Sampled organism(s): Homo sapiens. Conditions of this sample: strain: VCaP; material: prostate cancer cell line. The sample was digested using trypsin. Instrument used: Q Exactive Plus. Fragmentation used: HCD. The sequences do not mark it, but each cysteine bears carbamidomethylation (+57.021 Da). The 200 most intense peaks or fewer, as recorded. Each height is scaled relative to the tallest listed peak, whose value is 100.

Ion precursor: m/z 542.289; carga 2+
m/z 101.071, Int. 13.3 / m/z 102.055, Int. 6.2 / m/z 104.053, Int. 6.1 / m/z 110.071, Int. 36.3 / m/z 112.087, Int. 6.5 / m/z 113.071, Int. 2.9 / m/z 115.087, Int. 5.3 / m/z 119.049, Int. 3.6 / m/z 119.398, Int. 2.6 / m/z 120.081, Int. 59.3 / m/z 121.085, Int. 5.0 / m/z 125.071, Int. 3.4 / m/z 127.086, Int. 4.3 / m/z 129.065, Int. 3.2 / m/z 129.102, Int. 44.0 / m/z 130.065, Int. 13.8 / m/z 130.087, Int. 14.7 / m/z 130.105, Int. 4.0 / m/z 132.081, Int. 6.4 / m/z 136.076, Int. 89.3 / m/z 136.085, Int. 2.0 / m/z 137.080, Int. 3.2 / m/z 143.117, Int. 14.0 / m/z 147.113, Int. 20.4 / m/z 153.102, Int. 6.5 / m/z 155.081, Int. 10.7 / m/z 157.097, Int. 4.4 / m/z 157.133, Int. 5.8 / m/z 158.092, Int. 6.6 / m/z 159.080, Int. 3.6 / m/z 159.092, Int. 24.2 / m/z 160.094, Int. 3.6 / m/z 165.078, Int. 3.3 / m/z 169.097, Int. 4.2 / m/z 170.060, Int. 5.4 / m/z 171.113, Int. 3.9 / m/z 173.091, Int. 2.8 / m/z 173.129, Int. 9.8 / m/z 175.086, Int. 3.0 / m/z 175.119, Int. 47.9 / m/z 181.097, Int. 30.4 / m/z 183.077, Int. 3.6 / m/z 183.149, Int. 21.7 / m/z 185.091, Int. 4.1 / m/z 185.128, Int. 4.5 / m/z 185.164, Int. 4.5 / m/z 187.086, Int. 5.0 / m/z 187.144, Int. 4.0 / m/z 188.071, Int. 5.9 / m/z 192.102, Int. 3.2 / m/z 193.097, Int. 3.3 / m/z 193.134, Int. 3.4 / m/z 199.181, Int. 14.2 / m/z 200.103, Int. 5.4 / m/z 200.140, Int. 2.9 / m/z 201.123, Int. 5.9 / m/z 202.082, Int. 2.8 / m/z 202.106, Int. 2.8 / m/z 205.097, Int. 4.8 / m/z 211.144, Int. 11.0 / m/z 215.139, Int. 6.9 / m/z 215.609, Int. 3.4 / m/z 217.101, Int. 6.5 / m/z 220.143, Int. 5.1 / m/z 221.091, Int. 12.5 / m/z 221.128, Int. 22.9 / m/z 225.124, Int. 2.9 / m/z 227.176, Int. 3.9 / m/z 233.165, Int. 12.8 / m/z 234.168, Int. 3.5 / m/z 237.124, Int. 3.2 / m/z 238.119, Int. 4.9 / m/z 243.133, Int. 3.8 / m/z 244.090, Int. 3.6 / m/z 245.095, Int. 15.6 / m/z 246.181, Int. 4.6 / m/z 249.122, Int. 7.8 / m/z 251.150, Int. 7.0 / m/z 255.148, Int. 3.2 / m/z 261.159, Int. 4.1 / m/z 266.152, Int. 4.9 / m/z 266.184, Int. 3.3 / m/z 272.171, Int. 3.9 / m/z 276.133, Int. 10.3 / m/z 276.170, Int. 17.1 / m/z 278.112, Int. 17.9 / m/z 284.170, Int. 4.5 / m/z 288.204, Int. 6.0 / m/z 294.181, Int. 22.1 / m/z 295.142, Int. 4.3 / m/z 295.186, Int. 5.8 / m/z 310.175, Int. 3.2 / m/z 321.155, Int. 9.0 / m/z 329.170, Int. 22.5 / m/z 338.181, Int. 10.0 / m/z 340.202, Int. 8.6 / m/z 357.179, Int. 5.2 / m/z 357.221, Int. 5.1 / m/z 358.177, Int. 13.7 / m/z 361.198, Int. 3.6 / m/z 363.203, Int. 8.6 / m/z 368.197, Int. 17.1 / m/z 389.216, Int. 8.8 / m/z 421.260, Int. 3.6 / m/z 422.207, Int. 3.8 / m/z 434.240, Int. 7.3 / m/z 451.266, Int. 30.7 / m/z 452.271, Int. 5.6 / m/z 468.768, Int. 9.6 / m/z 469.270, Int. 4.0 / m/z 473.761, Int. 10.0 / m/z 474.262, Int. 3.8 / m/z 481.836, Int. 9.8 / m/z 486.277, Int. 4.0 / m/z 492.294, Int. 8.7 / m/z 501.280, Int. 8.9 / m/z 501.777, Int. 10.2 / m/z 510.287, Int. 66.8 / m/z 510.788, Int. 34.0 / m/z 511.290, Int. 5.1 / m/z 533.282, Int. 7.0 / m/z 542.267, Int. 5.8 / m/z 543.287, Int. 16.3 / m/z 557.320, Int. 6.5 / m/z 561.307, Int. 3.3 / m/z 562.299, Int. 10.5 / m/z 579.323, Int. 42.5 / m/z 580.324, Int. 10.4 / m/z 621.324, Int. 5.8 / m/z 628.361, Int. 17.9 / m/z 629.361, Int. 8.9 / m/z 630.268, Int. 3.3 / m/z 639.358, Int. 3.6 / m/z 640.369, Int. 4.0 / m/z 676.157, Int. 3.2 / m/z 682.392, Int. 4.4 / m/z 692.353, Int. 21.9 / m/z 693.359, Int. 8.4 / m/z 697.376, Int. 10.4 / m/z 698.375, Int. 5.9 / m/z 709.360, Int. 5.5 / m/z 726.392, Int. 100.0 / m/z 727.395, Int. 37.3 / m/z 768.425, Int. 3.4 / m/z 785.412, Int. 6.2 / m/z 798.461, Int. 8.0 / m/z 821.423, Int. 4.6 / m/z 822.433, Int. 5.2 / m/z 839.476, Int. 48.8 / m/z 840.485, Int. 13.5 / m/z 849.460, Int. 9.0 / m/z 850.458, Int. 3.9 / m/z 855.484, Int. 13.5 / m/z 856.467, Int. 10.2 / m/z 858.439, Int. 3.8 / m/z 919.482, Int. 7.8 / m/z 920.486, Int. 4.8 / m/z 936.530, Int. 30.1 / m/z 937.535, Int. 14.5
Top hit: M(+15.99)PLFQIYR (prob. 99%)
Modifications: oxidation on M1; Calculated mass: 1082.5583 Da; Bond coverage: 7 of 7; Protein match: Protein DOP1B (DOP1B, Q9Y3R5); Location: 2167-2174; Neutral mass: 1082.563 Da
Annotated peaks: y1 (175.119), y2 (338.181), y3 (451.266), y4 (579.323), y5 (726.392), y6 (839.476), y7 (936.530), y7++ (468.768), b2 (245.095), b3 (358.177), y1-NH3 (158.092), y2-NH3 (321.155), y3-NH3 (434.240), y4-NH3 (562.299), y5-NH3 (709.360), b2-CH4SO (181.097), b3-CH4SO (294.181), b6-CH4SO (682.392), a2 (217.101), prec-CH4SO++ (510.287), prec-H2O++ (533.282), int LFQ (389.216), imm. Q (101.071), imm. M (104.053), imm. R-NH3 (112.087), imm. F (120.081), imm. Y (136.076), imm. F 13C (121.085), imm. Y 13C (137.080), b3-CH4SO 13C (295.186), y3 13C (452.271), y7++ 13C (469.270), prec-CH4SO++ 13C (510.788), prec-CH4SO++ 13C2 (511.290), y4 13C (580.324), y5 13C (727.395), y6 13C (840.485), y7 13C (937.535)